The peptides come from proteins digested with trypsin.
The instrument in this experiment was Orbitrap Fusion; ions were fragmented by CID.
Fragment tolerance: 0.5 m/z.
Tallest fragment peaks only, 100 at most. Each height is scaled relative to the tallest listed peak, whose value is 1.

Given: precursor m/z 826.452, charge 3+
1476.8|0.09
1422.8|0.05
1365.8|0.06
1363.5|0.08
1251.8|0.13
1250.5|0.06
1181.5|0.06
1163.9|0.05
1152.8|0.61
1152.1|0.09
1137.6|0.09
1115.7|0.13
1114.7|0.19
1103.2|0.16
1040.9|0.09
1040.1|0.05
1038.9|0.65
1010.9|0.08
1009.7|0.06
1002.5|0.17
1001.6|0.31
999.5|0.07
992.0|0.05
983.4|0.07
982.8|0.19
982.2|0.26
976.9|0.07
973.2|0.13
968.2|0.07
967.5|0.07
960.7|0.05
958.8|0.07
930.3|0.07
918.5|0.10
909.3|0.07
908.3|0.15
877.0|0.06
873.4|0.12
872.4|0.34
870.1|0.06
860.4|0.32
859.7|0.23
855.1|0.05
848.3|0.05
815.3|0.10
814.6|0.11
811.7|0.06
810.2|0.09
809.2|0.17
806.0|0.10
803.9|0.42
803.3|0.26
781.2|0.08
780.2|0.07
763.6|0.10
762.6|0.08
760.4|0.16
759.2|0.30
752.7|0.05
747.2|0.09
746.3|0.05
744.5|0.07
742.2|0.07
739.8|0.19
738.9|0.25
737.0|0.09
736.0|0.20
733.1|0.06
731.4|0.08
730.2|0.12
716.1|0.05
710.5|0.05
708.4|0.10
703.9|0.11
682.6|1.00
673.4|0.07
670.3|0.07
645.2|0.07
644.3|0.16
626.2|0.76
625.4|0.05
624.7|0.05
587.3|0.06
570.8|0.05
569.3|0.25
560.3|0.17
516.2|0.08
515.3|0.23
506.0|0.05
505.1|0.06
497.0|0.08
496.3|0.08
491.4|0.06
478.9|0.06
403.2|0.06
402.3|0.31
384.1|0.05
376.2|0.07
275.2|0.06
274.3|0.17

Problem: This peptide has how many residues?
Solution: Peptide length = 19 residues.

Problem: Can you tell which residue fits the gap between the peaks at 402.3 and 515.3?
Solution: The gap comes to 113.0. The residue that fits is leucine or isoleucine (L/I), residue mass 113.1.

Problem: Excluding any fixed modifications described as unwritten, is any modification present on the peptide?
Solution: Yes. Modification entry: a TMT 6/10/11-plex tag on the N-terminus.

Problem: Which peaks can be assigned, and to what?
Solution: y2 = 274.3 | y3 = 402.3 | y4 = 515.3 | y5 = 644.3 | y6 = 759.2 | y7 = 872.4 | y8 = 1001.6 | y9 = 1114.7 | b7 = 1009.7 | b8 = 1137.6 | b9^2 = 626.2 | b10^2 = 682.6 | b11 = 1476.8 | b11^2 = 738.9 | b12^2 = 803.9 | b13^2 = 860.4 | b15^2 = 982.2 | b16^2 = 1038.9 | b18^2 = 1152.1 | b11-H2O^2 = 730.2 | b15-H2O^2 = 973.2 | a4 = 708.4 | b6 or b14-H2O^2 = 908.3 | y3+i = 403.2 | y4+i = 516.2 | y5+i = 645.2 | y6+i = 760.4 | y7+i = 873.4 | y8+i = 1002.5 | y9+i = 1115.7

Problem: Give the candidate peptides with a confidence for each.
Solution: (+229.16)-VYDETATQLLLEIDELQVR
Conf.: near certain, 99%
Other contenders: none in contention

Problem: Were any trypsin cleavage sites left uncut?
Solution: Zero.